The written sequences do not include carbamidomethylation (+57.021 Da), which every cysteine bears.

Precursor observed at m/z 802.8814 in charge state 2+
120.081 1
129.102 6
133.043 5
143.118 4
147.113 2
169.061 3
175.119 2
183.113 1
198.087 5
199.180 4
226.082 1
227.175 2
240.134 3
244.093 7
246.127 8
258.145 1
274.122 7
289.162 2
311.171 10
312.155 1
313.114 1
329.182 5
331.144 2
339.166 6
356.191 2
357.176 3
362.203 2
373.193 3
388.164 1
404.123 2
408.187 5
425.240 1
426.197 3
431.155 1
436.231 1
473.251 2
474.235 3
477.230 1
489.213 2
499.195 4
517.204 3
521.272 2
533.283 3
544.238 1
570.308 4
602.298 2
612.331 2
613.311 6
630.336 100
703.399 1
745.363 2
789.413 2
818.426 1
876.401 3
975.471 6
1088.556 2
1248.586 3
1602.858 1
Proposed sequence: EGGICIVMDPPFGGR - almost certain, 99%
Mods: only the fixed ones
Formula: C69H109N19O21S2
Precursor mass error: -0.3 ppm
Share of listed intensity explained: 71%
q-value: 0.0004
Precursor neutral mass: 1603.748 Da
Assigned peaks: y1 = 175.119 | y3 = 289.162 | y4 = 436.231 | y5 = 533.283 | y6 = 630.336 | y7 = 745.363 | y8 = 876.401 | y9 = 975.471 | y10 = 1088.556 | y11 = 1248.586 | b3 = 244.093 | b4 = 357.176 | b5 = 517.204 | y6-NH3 = 613.311 | b2-H2O = 169.061 | b3-H2O = 226.082 | b4-H2O = 339.166 | b5-H2O = 499.195 | a4 = 329.182 | a5 = 489.213 | int. IC-CO = 246.127 | int. IC = 274.122 | int. GIC = 331.144 | int. CIV = 373.193 | int. GGIC = 388.164 | F immonium = 120.081 | C(cam) immonium = 133.043

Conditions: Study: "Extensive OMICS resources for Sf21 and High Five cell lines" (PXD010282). Species listed for the study: Spodoptera frugiperda and Trichoplusia ni. Sample conditions: strain: Sf21; material: cells; extract: tryptic peptides, high pH reversed-phase prefractionated; method: MaxQuant Andromeda peak list, HCD FTMS. Protease for the digest: trypsin. Fragments with a clear isotope pattern were recalculated as singly charged ions.